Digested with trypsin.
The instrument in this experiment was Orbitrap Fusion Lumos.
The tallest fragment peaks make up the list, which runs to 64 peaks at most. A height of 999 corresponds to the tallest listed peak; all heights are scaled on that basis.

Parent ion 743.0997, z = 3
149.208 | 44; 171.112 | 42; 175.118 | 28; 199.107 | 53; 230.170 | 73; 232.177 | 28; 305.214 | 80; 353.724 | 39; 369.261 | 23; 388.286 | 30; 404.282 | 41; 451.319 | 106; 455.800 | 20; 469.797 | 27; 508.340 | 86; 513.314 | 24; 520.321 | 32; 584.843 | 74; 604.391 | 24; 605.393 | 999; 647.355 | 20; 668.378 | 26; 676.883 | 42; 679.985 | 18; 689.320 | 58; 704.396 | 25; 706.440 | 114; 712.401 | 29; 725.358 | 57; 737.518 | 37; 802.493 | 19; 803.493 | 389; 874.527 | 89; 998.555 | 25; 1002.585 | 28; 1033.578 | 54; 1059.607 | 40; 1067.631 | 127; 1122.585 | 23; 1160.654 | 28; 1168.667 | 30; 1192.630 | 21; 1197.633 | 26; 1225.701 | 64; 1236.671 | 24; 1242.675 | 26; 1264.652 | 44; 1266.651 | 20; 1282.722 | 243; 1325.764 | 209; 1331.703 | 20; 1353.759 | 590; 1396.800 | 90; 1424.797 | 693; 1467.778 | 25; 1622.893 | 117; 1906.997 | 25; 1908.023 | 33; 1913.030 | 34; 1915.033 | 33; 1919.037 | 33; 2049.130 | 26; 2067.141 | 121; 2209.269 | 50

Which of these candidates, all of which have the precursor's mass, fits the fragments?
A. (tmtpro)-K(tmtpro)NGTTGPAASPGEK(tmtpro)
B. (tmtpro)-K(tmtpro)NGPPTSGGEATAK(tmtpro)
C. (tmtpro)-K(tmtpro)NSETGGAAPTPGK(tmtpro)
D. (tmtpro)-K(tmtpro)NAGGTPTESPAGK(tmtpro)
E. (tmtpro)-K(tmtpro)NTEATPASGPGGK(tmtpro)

C
Matched b and y ions: 3 for A, 3 for B, 20 for C, 4 for D and 4 for E.

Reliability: confident
Fragment assignments:
- 451.319: y1
- 508.340: y2
- 605.393: y3
- 706.440: y4
- 353.724: y4(2+)
- 803.493: y5
- 874.527: y6
- 1002.585: y8
- 1059.607: y9
- 1160.654: y10
- 737.518: b1
- 369.261: b1(2+)
- 469.797: b3(2+)
- 1067.631: b4
- 584.843: b5(2+)
- 1225.701: b6
- 1282.722: b7
- 1353.759: b8
- 1424.797: b9
- 1622.893: b11
- 668.378: b8-H2O(2+)
- 1325.764: a8
- 1396.800: a9
- 171.112: internal PT-CO
- 199.107: internal PT
- 305.214: whole tag